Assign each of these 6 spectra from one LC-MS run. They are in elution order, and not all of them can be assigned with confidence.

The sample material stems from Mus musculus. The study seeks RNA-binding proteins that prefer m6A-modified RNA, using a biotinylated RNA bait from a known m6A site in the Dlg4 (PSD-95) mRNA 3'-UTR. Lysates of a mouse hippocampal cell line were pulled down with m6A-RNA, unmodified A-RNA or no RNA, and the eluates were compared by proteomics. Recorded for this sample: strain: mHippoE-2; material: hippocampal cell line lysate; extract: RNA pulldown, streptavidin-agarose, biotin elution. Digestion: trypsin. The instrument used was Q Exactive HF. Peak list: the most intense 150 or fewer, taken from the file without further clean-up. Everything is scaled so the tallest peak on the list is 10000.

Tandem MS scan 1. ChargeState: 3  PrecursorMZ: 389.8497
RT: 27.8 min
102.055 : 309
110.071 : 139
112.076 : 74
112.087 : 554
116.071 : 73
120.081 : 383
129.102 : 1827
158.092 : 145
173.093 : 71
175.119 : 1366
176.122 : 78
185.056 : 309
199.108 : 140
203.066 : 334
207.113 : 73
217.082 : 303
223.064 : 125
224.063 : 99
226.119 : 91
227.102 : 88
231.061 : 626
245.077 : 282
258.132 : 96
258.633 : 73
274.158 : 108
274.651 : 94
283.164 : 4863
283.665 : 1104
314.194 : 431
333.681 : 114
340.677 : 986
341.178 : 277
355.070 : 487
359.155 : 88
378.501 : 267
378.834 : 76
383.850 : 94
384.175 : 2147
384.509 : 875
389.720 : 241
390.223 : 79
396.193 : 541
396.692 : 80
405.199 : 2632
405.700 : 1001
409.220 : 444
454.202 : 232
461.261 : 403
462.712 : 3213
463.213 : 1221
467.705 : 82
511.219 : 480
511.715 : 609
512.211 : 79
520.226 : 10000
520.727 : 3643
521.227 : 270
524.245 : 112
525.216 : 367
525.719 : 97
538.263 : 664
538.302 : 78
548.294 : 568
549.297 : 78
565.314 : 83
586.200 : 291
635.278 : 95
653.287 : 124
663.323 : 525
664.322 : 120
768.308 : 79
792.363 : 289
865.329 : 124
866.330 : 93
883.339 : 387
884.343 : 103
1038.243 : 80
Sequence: KDDEDSFRR (99%)
Explained intensity: 86%
Peak assignments:
102.055  imm E
112.087  imm R-NH3
120.081  imm F
158.092  y1-NH3
175.119  y1
176.122  y1 13C
185.056  internal DS-H2O
203.066  internal DS
217.082  internal DE-CO
226.119  b2-H2O
227.102  b2-NH3
231.061  internal DD
245.077  internal DE
274.158  y4-H2O²⁺
274.651  y4-NH3²⁺
283.164  y4²⁺
283.665  y4²⁺ 13C
314.194  y2-NH3
340.677  y5²⁺
341.178  y5²⁺ 13C
359.155  b3
383.850  precursor-H2O³⁺
384.175  precursor-NH3³⁺
384.509  precursor-NH3³⁺ 13C
396.193  y6-H2O²⁺
396.692  y6-H2O²⁺ 13C
405.199  y6²⁺
405.700  y6²⁺ 13C
454.202  y7-NH3²⁺
461.261  y3-NH3
462.712  y7²⁺
463.213  y7²⁺ 13C
511.219  y8-H2O²⁺
511.715  y8-NH3²⁺
520.226  y8²⁺
520.727  y8²⁺ 13C
521.227  y8²⁺ 13C2
548.294  y4-NH3
549.297  y4-NH3 13C
586.200  b5-NH3
663.323  y5-NH3
664.322  y5-NH3 13C
792.363  y6-NH3

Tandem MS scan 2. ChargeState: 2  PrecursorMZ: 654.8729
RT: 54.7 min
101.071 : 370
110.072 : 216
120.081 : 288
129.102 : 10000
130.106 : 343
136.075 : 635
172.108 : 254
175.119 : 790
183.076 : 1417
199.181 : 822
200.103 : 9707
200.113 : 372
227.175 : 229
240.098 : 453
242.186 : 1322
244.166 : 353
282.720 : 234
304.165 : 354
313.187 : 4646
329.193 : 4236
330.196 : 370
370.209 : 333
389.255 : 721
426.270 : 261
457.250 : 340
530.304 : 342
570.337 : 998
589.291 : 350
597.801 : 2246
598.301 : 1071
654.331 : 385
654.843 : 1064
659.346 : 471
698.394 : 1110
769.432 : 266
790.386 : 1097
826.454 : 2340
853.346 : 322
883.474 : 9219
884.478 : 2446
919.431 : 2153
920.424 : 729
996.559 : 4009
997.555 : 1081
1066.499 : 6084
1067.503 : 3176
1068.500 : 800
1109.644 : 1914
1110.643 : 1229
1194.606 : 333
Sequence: AQLLGGAQLQPGR (99%)
Explained intensity: 57%
Peak assignments:
101.071  imm Q
172.108  a2
175.119  y1
183.076  b2-NH3
199.181  internal LL-CO
200.103  b2
227.175  internal LL
313.187  b3
329.193  y3
330.196  y3 13C
370.209  internal QLQ
426.270  b4
457.250  y4
570.337  y5
698.394  y6
769.432  y7
826.454  y8
883.474  y9
884.478  y9 13C
996.559  y10
997.555  y10 13C
1109.644  y11
1110.643  y11 13C

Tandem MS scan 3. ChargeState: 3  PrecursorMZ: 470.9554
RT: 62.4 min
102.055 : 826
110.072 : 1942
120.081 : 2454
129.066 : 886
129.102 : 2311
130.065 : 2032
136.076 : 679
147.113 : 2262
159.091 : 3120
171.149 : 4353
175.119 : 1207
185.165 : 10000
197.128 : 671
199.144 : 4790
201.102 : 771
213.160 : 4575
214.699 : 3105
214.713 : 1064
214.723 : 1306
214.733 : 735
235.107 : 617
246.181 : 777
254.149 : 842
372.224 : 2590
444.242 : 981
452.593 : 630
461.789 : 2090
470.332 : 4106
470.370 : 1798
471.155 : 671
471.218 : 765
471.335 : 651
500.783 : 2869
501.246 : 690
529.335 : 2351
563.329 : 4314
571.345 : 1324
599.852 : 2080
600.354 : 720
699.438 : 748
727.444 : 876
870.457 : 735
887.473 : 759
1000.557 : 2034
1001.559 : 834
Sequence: LVVVLC(+57.02)NLKPQK (99%)
Explained intensity: 40%
Peak assignments:
129.102  y1-H2O
147.113  y1
185.165  a2
213.160  b2
372.224  y3
444.242  y7²⁺
500.783  y8²⁺
501.246  internal LC(+57.02)NL
599.852  y10²⁺
600.354  y10²⁺ 13C
727.444  y6
870.457  y7-NH3
887.473  y7
1000.557  y8
1001.559  y8 13C

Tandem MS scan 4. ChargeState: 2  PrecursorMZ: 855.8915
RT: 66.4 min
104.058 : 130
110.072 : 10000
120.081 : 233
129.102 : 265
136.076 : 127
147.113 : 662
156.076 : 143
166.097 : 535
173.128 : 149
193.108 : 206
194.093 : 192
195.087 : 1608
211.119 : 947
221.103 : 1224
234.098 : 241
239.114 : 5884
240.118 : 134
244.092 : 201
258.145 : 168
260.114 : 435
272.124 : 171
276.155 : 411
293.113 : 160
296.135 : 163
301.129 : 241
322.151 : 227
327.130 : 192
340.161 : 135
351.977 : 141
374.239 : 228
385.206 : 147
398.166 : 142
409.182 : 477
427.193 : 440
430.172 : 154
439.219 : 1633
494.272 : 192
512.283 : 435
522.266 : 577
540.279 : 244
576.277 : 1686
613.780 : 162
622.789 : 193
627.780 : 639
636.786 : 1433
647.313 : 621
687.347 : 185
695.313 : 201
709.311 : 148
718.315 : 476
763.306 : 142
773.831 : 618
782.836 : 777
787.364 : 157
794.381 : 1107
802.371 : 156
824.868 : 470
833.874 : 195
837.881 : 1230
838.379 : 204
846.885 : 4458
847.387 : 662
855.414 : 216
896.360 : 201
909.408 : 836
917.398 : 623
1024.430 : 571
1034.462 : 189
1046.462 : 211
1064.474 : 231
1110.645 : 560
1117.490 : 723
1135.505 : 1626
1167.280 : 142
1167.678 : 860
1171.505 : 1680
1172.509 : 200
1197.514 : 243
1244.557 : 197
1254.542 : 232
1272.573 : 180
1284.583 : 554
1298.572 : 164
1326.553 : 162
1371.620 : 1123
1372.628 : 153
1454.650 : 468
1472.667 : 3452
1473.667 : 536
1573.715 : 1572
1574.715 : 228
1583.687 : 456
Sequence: HTTSIFDDFAHYEK (99%)
Explained intensity: 82%
Peak assignments:
110.072  imm H
120.081  imm F
129.102  y1-H2O
136.076  imm Y
147.113  y1
211.119  a2
221.103  b2-H2O
239.114  b2
240.118  b2 13C
258.145  y2-H2O
276.155  y2
293.113  internal YE
301.129  internal HY
322.151  b3-H2O
340.161  b3
409.182  b4-H2O
427.193  b4
430.172  internal HYE
439.219  y3
512.283  a5
522.266  b5-H2O
540.279  b5
576.277  y4
627.780  b11-H2O²⁺
636.786  b11²⁺
647.313  y5
687.347  b6
709.311  b12-H2O²⁺
718.315  b12²⁺
773.831  b13-H2O²⁺
782.836  b13²⁺
787.364  y13²⁺
794.381  y6
802.371  b7
846.885  precursor-H2O²⁺
847.387  precursor-H2O²⁺ 13C
909.408  y7
917.398  b8
1024.430  y8
1046.462  b9-H2O
1064.474  b9
1117.490  b10-H2O
1135.505  b10
1171.505  y9
1172.509  y9 13C
1254.542  b11-H2O
1272.573  b11
1284.583  y10
1371.620  y11
1372.628  y11 13C
1454.650  y12-H2O
1472.667  y12
1473.667  y12 13C
1573.715  y13
1574.715  y13 13C

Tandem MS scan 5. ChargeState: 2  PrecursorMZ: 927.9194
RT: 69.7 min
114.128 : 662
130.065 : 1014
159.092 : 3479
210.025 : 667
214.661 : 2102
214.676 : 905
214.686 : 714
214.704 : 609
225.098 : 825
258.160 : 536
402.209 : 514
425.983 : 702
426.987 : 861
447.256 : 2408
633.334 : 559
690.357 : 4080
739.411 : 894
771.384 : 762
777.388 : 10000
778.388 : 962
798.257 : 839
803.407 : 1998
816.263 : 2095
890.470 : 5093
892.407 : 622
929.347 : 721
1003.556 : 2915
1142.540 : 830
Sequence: M(+15.99)EM(+15.99)EQVNALC(+57.02)EELVK (60%)
Peak assignments:
777.388  y6
778.388  y6 13C
890.470  y7

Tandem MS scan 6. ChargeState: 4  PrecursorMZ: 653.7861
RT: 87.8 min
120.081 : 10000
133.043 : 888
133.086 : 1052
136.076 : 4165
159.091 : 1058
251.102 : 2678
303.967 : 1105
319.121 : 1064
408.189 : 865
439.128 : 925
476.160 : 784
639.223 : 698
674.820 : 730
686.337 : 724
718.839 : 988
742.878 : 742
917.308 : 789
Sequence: DYC(+57.02)WEYFLSSNTLQM(+15.99)LHNM(+15.99)K (60%)
Peak assignments:
120.081  imm F
133.043  imm C(cam)
136.076  imm Y
159.091  imm W
251.102  a2
408.189  y3
439.128  b3
476.160  internal C(+57.02)WE
639.223  internal YC(+57.02)WE
674.820  y11²⁺
917.308  b6